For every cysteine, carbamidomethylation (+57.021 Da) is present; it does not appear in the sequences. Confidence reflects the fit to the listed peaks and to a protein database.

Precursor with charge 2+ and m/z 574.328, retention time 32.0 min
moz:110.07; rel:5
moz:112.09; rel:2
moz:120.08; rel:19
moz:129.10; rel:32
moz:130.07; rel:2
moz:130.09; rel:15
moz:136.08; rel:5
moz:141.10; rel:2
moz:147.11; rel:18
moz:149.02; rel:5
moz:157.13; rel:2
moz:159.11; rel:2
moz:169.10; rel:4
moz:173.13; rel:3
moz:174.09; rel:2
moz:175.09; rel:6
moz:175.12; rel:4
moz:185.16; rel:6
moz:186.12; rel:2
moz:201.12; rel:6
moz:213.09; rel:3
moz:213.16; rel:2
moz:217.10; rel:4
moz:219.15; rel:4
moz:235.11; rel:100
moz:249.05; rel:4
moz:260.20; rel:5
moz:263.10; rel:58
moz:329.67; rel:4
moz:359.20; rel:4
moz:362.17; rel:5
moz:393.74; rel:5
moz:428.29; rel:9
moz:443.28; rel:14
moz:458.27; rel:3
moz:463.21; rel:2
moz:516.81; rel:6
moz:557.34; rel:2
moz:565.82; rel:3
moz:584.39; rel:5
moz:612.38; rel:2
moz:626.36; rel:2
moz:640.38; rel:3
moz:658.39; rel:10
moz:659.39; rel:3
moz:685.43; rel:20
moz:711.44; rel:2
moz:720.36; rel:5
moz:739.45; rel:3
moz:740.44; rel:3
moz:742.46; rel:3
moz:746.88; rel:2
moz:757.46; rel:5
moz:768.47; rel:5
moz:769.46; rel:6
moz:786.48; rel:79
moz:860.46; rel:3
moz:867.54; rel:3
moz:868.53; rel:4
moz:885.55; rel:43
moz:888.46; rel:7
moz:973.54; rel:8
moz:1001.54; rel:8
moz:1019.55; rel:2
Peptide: DFVTTRPALK
Confidence: 99%
Mods: none | Molecular formula: C52H86N14O15 | Share of listed intensity explained: 81% | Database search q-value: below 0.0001 | Organism: Homo sapiens | Observed mass: 1146.641 Da
Ions assigned:
moz:110.07; rel:5; ann:n/a
moz:112.09; rel:2; ann:immonium R-NH3
moz:120.08; rel:19; ann:immonium F
moz:129.10; rel:32; ann:y1-H2O
moz:130.07; rel:2; ann:n/a
moz:130.09; rel:15; ann:y1-NH3
moz:136.08; rel:5; ann:n/a
moz:141.10; rel:2; ann:int(PA-CO)
moz:147.11; rel:18; ann:y1
moz:149.02; rel:5; ann:n/a
moz:157.13; rel:2; ann:n/a
moz:159.11; rel:2; ann:n/a
moz:169.10; rel:4; ann:int(PA)
moz:173.13; rel:3; ann:int(VT-CO)
moz:174.09; rel:2; ann:n/a
moz:175.09; rel:6; ann:n/a
moz:175.12; rel:4; ann:n/a
moz:185.16; rel:6; ann:n/a
moz:186.12; rel:2; ann:n/a
moz:201.12; rel:6; ann:int(VT)
moz:213.09; rel:3; ann:n/a
moz:213.16; rel:2; ann:n/a
moz:217.10; rel:4; ann:n/a
moz:219.15; rel:4; ann:n/a
moz:235.11; rel:100; ann:a2
moz:249.05; rel:4; ann:n/a
moz:260.20; rel:5; ann:y2
moz:263.10; rel:58; ann:b2
moz:329.67; rel:4; ann:n/a
moz:359.20; rel:4; ann:int(TTR)
moz:362.17; rel:5; ann:b3
moz:393.74; rel:5; ann:y7++
moz:428.29; rel:9; ann:y4
moz:443.28; rel:14; ann:y8++
moz:458.27; rel:3; ann:int(VTTR)
moz:463.21; rel:2; ann:b4
moz:516.81; rel:6; ann:y9++
moz:557.34; rel:2; ann:n/a
moz:565.82; rel:3; ann:n/a
moz:584.39; rel:5; ann:y5
moz:612.38; rel:2; ann:n/a
moz:626.36; rel:2; ann:n/a
moz:640.38; rel:3; ann:n/a
moz:658.39; rel:10; ann:n/a
moz:659.39; rel:3; ann:n/a
moz:685.43; rel:20; ann:y6
moz:711.44; rel:2; ann:n/a
moz:720.36; rel:5; ann:n/a
moz:739.45; rel:3; ann:n/a
moz:740.44; rel:3; ann:n/a
moz:742.46; rel:3; ann:n/a
moz:746.88; rel:2; ann:n/a
moz:757.46; rel:5; ann:n/a
moz:768.47; rel:5; ann:y7-H2O
moz:769.46; rel:6; ann:y7-NH3
moz:786.48; rel:79; ann:y7
moz:860.46; rel:3; ann:a8
moz:867.54; rel:3; ann:y8-H2O
moz:868.53; rel:4; ann:n/a
moz:885.55; rel:43; ann:y8
moz:888.46; rel:7; ann:b8
moz:973.54; rel:8; ann:a9
moz:1001.54; rel:8; ann:b9
moz:1019.55; rel:2; ann:n/a

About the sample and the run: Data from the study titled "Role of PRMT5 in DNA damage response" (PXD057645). Taxonomy: Homo sapiens. The study examines PRMT5, a symmetric arginine dimethyltransferase, and its interacting nuclear and mitochondrial proteins in human cells, and evaluates arginine methylation of these partners. The digesting enzyme was trypsin. Instrument: Orbitrap Exploris 240; fragmentation: HCD.